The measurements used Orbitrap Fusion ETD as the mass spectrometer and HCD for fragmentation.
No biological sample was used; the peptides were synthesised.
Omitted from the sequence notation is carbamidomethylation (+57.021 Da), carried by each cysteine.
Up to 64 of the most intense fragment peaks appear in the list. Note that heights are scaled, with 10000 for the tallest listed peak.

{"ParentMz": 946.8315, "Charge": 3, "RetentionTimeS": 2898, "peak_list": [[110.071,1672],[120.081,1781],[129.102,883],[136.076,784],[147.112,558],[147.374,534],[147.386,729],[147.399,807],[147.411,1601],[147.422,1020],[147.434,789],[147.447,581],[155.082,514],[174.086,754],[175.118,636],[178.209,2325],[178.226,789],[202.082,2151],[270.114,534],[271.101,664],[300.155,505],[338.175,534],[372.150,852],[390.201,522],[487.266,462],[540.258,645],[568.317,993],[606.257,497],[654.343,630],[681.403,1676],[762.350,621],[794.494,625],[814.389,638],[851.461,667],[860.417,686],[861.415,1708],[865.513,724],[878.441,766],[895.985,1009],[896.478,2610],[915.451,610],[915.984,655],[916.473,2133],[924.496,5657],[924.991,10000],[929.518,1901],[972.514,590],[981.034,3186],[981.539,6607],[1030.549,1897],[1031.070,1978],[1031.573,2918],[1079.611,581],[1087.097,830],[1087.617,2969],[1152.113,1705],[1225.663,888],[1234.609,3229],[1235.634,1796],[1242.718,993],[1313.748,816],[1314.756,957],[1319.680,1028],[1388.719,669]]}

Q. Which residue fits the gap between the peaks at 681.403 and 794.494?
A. Gap of 113.091 observed, consistent with residue mass 113.084 for leucine or isoleucine (L/I).

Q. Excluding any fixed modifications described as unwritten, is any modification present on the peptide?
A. No reportable modification.

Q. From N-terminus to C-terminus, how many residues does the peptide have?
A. Residues: 26.

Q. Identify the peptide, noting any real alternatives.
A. NSSTFELVLGPDQHAYTLALLGNHLK
P(correct): 99%

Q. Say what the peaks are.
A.
147.112 y1
568.317 y5
681.403 y6
794.494 y7
865.513 y8
1242.718 y11
1313.748 y12
895.985 y16 2+
924.496 y17 2+
981.034 y18 2+
1030.549 y19 2+
1087.097 y20 2+
202.082 b2
878.441 b8
1388.719 b13
129.102 y1-H2O
1225.663 y11-NH3
915.451 y17-H2O 2+
915.984 y17-NH3 2+
972.514 y18-NH3 2+
271.101 b3-H2O
372.150 b4-H2O
762.350 b7-NH3
860.417 b8-H2O
861.415 b8-NH3
174.086 a2
390.201 FEL internal
110.071 H immonium
120.081 F immonium
136.076 Y immonium
924.991 y17 2+ 13C
981.539 y18 2+ 13C
1314.756 y12 13C

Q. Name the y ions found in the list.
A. y1, y5, y6, y7, y8, y11, y12, y16, y17, y18, y19 and y20.

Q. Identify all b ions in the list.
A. b2, b8 and b13.

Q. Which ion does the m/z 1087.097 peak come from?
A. The peak at m/z 1087.097 is y20 2+: the last 20 residues (LVLGPDQHAYTLALLGNHLK), charge 2+.